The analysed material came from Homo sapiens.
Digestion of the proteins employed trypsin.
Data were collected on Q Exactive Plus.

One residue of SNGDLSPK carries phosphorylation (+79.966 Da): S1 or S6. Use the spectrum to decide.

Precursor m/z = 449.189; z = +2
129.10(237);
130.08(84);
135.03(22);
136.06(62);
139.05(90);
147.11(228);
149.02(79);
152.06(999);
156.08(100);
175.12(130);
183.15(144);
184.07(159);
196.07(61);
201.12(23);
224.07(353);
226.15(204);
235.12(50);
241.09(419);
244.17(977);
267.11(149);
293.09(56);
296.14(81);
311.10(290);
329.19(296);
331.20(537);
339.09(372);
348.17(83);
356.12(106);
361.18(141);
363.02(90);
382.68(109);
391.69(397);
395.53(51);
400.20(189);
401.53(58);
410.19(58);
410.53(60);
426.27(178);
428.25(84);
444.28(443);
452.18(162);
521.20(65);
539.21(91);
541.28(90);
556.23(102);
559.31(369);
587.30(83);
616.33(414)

S1 bears the modification, and the peptide is S[+79.9663]NGDLSPK. The modification must be on S1, not on S6, to fit y3 at 331.20, y4 at 444.28 and y6 at 616.33.

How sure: almost certain
Ion assignments: 129.10 [y1-H2O], 130.08 [y1-NH3], 147.11 [y1], 184.07 [b2-H3PO4], 201.12 [int(LS)], 226.15 [y2-H2O], 241.09 [b3-H3PO4], 244.17 [y2], 331.20 [y3], 356.12 [b4-H3PO4], 400.20 [precursor-H3PO4++], 426.27 [y4-H2O], 444.28 [y4], 556.23 [b6-H3PO4], 559.31 [y5], 616.33 [y6]